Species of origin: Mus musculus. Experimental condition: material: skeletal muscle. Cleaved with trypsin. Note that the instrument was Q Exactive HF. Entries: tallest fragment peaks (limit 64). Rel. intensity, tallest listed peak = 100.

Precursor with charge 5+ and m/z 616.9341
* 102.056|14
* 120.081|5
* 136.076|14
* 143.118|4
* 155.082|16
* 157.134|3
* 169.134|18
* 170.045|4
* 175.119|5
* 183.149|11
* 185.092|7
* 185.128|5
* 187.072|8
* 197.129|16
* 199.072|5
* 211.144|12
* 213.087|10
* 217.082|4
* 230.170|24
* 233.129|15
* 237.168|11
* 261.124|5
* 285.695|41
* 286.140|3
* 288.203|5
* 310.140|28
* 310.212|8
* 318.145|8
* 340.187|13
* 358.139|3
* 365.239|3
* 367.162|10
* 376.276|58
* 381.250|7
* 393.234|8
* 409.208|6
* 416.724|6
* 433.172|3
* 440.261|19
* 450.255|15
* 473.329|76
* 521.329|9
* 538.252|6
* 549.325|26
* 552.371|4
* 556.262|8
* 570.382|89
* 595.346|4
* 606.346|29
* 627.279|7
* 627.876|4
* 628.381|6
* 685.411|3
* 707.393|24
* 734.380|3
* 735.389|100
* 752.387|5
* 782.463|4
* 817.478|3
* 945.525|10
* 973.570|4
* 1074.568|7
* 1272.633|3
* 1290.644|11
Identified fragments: y1 at 376.28, y2 at 473.33, y2++ at 237.17, y3 at 570.38, y3++ at 285.70, y4 at 685.41, y5 at 782.46, y6++ at 440.26, b1 at 393.23, b2 at 450.26, b3 at 549.33, b4 at 606.35, b5 at 735.39, b7 at 945.53, b8 at 1074.57, b10 at 1290.64, y3-H2O at 552.37, b10-H2O at 1272.63, a1 at 365.24, a3 at 521.33, a5 at 707.39, int GP at 155.08, int LA-CO at 157.13, int PV-CO at 169.13, int PL-CO at 183.15, int DP-CO at 185.09, int LA at 185.13, int GE at 187.07, int PV at 197.13, int ES-H2O at 199.07, int PL at 211.14, int DP at 213.09, int ES at 217.08, int PY-CO at 233.13, int PY at 261.12, int VGE at 286.14, int PPD at 310.14, int PVL at 310.21, int PYG at 318.15, int EPL at 340.19, int GPPD at 367.16, int PVLA at 381.25, int DPYG at 433.17, int PLESE at 556.26, int PVLAVD at 595.35, int PYGPPD at 627.28, E immonium at 102.06, Y immonium at 136.08, intact tag at 230.17
Sequence: [TMT6plex]-YGVGEPLESEPVLAVDPYGPPDPPK[TMT6plex] [99%]
Elemental formula: C137[13C]8H220N28[15N]2O43; Calculated mass: 3079.6160 Da; Precursor error: +5.9 ppm; Explained intensity: 92%; Protein: Titin (Ttn, A2ASS6); Protein positions: 23424-23448; Measured neutral mass: 3079.634 Da; Residues whose order the peaks leave open: P6-L7, S9-E10, P11-G19